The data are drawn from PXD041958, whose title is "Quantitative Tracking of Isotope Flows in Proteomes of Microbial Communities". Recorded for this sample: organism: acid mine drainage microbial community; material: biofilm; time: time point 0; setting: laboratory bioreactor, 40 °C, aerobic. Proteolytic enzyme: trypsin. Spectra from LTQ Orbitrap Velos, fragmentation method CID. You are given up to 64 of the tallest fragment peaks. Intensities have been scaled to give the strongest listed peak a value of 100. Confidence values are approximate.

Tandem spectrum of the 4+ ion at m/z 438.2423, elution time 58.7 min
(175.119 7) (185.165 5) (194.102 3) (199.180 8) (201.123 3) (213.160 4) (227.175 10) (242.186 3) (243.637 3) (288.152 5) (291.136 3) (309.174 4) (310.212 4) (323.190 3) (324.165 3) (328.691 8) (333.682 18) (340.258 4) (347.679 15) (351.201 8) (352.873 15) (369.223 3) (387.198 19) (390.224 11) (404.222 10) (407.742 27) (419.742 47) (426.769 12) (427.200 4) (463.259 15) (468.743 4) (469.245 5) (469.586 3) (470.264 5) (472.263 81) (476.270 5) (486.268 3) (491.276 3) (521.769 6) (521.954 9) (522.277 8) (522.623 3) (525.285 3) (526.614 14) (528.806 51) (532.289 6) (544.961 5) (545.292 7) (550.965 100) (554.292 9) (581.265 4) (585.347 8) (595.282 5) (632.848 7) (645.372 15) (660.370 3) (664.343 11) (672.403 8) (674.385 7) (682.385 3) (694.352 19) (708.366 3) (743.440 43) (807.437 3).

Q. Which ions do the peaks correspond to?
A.
- y(1) +R, 175.119
- y(3) +PD, 387.198
- y(3)++, 194.102
- y(4) +V, 486.268
- y(4)++, 243.637
- y(6)++ +SK, 351.201
- y(7)++ +L, 407.742
- y(8)++ +E, 472.263
- y(9)++ +I, 528.806
- y(9)+++, 352.873
- y(10)++ +L, 585.347
- y(12)+++ +QE, 476.270
- y(13)+++ +H, 521.954
- y(14)+++ +S, 550.965
- b(3) +VSH, 324.165
- b(5) +QE, 581.265
- b(5)++, 291.136
- b(6) +L, 694.352
- b(6)++, 347.679
- b(7) +I, 807.437
- b(7)++, 404.222
- b(8)++ +E, 468.743
- b(9)++ +L, 525.285
- b(11)++ +SK, 632.848
- b(12)++ +V, 682.385
- y(4)-NH3, 469.245
- y(8)-H2O++, 463.259
- internal-LI-CO, 199.180
- internal-LS, 201.123
- internal-LI, 227.175

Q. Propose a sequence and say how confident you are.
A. VSHQELIELSKVPDR
Match confidence: near certain, 99%